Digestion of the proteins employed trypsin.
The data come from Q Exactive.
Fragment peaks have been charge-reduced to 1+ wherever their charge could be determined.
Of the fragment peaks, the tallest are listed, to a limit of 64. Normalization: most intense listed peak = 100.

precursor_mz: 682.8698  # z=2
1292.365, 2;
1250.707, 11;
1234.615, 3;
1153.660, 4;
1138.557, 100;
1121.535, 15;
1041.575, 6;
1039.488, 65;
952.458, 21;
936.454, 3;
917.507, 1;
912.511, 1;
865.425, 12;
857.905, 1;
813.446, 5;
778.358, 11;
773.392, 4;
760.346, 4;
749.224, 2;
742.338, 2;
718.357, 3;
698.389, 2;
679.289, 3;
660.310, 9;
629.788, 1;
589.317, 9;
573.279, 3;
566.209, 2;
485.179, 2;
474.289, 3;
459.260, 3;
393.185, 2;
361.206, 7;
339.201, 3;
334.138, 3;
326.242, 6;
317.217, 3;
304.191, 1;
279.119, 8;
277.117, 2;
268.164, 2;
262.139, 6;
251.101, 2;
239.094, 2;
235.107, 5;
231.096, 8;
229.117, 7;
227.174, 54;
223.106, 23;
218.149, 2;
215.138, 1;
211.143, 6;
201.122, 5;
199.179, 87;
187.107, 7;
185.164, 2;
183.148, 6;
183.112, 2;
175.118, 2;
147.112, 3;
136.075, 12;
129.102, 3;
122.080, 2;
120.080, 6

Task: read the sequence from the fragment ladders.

From precursor m/z 682.8698 and charge 2+, the neutral mass comes to 1363.725 Da.

y series read C-terminus first; origin at water plus a proton (19.018):
y1 147.112: +128.094 = K
y2 262.139: +115.027 = D
y3 361.206: +99.067 = V
y4 474.289: +113.083 = L/I
y5 589.317: +115.028 = D
y6 718.357: +129.040 = E
y7 865.425: +147.068 = F
y8 952.458: +87.033 = S
y9 1039.488: +87.030 = S
y10 1138.557: +99.069 = V
Final y -> MH+: 226.18 = possibly L/I + L/I

b series read N-terminus first; origin at a proton (1.007):
b2 227.174: +226.167 = possibly L/I + L/I
b3 326.242: +99.068 = V

These singly charged ions give only part of the sequence: <226.167>VSSFEDLVDK. Leu and Ile weigh the same, so both are written L.

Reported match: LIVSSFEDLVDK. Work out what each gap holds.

226.167: LI, 226.168 by calculation
Whole peptide: calculated 1363.723 Da, measured 1363.725.

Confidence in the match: 99%
Labelled peaks:
ion	m/z
y10	1138.557
a2	199.179
y9	1039.488
b2	227.174
y8	952.458
y10-NH3	1121.535
y7	865.425
y5	589.317
int(VS)	187.107
int(DL)	229.117
y3	361.206
b3	326.242
y2	262.139
F immonium	120.080
int(SF)	235.107
int(DL-CO)	201.122
y4	474.289
y1-H2O	129.102
y1	147.112
y6	718.357
y11-NH3	1234.615
int(FE)	277.117